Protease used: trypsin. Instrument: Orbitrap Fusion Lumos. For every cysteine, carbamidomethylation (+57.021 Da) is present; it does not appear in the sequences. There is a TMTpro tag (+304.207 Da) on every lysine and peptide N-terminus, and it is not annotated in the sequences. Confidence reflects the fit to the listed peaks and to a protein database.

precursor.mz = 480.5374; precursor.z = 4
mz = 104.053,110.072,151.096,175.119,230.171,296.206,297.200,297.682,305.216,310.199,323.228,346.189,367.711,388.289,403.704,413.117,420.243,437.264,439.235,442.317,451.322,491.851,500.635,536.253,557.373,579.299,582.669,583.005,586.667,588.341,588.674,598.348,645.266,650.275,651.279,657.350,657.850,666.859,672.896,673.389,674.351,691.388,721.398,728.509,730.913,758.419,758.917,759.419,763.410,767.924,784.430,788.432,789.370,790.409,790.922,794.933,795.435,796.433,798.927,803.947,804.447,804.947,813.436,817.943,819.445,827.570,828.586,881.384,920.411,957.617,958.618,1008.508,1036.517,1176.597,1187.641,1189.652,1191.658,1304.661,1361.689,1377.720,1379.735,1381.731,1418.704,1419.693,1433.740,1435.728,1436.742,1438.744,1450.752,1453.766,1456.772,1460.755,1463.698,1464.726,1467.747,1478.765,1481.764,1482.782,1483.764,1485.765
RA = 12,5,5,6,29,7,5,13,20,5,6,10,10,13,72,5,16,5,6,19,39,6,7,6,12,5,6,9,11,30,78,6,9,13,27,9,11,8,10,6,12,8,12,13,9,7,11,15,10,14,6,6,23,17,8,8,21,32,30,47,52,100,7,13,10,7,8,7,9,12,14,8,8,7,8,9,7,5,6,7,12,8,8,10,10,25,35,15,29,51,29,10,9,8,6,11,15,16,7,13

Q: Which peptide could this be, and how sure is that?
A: DRDDMVKK 99%

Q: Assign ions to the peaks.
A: immonium M (104.053); intact tag (305.216); b3++ (346.189); b4++ (403.704); b1 (420.243); y2++ (442.317); y1 (451.322); y3++ (491.851); y7+++ (500.635); y4++ (557.373); b3-NH3 (674.351); b4-NH3 (789.370); b5-NH3 (920.411); b6 (1036.517)